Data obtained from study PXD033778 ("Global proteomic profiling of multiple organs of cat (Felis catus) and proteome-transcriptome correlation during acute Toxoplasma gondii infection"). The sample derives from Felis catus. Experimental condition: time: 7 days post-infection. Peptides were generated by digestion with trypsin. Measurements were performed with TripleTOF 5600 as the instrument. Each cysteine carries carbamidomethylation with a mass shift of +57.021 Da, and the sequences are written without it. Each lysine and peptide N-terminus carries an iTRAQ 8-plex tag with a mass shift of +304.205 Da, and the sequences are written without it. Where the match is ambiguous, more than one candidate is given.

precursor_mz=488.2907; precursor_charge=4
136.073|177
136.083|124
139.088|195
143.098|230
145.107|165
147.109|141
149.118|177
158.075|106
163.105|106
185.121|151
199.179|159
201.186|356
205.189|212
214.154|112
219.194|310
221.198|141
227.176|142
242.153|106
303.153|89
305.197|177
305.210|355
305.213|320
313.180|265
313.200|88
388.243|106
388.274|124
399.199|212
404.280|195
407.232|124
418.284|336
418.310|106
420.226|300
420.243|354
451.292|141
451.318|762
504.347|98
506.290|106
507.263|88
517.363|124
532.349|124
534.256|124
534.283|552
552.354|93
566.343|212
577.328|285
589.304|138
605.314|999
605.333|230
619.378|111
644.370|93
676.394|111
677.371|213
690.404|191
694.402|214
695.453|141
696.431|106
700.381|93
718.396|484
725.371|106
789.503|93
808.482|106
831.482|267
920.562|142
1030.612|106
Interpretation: DNALLAQLIQDK (99%)
Modifications: only the fixed ones
Chemical formula: C72[13C]14H148N22[15N]2O26
Mass error: -3.6 ppm
Matched intensity: 42%
Taxon: Felis catus
Peaks accounted for: 305.213 [tag ion]; 420.243 [b1]; 451.318 [y1]; 506.290 [a2]; 534.283 [b2]; 566.343 [y2]; 577.328 [a3]; 605.314 [b3]; 676.394 [y3-H2O]; 677.371 [y3-NH3]; 690.404 [a4]; 694.402 [y3]; 700.381 [b4-H2O]; 718.396 [b4]; 831.482 [b5]; 920.562 [y5]; 1030.612 [y6-H2O]